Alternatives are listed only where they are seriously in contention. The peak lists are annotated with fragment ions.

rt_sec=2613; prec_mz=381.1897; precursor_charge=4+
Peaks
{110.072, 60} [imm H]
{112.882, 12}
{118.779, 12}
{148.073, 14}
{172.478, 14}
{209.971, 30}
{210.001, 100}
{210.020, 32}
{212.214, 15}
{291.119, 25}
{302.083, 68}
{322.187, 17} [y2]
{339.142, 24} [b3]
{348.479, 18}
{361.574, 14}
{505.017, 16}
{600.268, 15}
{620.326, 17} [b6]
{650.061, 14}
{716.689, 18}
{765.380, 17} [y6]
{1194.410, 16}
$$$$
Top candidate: HSNIPAHVSPC[Carbamidomethyl]FR, strong, 90%
Mods: carbamidomethylation on C11
Elemental formula: C66H100N22O18S
Calculated mass: 1520.7307 Da
Precursor error: -0.6 ppm
Share of listed intensity explained: 24%
Cleavages seen: 4 of 12
Order not shown by the fragments: H1-N3, I4-A6, V8-C11, F12-R13

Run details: The material is from Arabidopsis thaliana. Sample details: strain: Columbia-0; genotype: wild type. Cleavage enzyme: trypsin. Fragmentation was carried out by HCD, with Q Exactive HF as the instrument.